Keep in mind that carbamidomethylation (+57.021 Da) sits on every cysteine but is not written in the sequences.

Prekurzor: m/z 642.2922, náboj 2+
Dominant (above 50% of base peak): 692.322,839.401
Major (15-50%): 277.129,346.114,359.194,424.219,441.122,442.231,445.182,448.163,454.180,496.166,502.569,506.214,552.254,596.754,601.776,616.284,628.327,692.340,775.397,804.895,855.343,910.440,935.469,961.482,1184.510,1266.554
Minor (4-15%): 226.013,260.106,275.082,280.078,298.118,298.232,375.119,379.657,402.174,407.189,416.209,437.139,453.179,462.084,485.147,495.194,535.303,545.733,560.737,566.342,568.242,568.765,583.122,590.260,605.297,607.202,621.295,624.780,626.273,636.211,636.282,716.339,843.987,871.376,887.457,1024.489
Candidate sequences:
1) VCNAFSVM(ox)PDK (99%)
Modified residues: oxidation on M8 | Elemental formula: C54H86N14O18S2 | Theoretical neutral mass: 1282.5686 Da | Precursor mass error: +1.0 ppm | Share of listed intensity explained: 34% | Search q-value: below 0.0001 | From protein: BAG family molecular chaperone regulator 1B (bag102, O59739) | Location: 72-82 | Organism: Schizosaccharomyces pombe | Measured neutral mass: 1282.570 Da | Residues whose order the peaks leave open: V7-M8, P9-K11
Assigned peaks:
ion	m/z
b2	260.106
y3	359.194
y4-CH4SO	442.231
b4	445.182
y5	605.297
y6-CH4SO	628.327
y6	692.322
y7-CH4SO	775.397
y7	839.401
y8	910.440
y9	1024.489
y10	1184.510

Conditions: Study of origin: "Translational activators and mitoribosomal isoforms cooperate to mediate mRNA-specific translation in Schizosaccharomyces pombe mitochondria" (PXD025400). The sample derives from Schizosaccharomyces pombe 927. Conditions of this sample: material: mitochondria; extract: anti-cMyc immunoprecipitate. The digesting enzyme was trypsin. Spectra were acquired on timsTOF Pro.